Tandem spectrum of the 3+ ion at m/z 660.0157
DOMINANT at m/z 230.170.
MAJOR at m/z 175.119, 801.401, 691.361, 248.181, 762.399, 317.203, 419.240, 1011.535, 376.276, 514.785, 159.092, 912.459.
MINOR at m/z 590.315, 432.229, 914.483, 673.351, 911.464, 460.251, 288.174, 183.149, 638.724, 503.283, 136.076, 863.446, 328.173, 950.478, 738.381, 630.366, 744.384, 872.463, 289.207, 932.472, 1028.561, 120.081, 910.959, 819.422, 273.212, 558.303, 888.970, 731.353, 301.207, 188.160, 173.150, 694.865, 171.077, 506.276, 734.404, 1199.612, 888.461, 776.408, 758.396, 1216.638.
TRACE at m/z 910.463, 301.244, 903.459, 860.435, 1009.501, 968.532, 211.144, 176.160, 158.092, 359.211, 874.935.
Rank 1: [TMT6plex]-SWSTATSPLGGERPFR [very strong, 99%]
Modified residues: a TMT 6/10/11-plex tag on the N-terminus | Theoretical neutral mass: 1977.0271 Da | Mass error: -0.9 ppm | Intensity explained: 65% | Cleavages seen: 10 of 15 | Protein match: LIM and calponin homology domains-containing protein 1 (LIMCH1, Q9UPQ0) | Taxon: Homo sapiens | Precursor neutral mass: 1977.025 Da | Order not fixed by the main ion series: P8-E12, P14-F15
Annotation:
y1: 175.12
y3: 419.24
y4++: 288.17
y9: 1028.56
y9++: 514.79
y10++: 558.30
y11: 1216.64
y13++: 694.87
y14++: 738.38
b1: 317.20
b2: 503.28
b3: 590.32
b4: 691.36
b5: 762.40
b6: 863.45
b7: 950.48
y1-NH3: 158.09
y7-NH3: 801.40
y8-NH3: 914.48
y9-NH3: 1011.54
y9-NH3++: 506.28
b4-H2O: 673.35
b5-H2O: 744.38
b7-H2O: 932.47
a1: 289.21
a5: 734.40
int PL-CO: 183.15
int PL: 211.14
immonium F: 120.08
immonium W: 159.09
intact tag: 230.17

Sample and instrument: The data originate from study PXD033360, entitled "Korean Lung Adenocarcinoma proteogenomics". Origin (species): Homo sapiens. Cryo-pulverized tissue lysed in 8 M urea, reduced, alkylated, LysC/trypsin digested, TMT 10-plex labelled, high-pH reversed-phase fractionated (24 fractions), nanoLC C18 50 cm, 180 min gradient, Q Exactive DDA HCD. Sample conditions: material: lung tissue; clinical group: never-smoker lung adenocarcinoma without EGFR or ALK alteration; extract: tryptic peptides, high-pH reversed-phase fraction, global proteome; fraction: 6. The digest was prepared with trypsin. Instrument and fragmentation method: Q Exactive, HCD.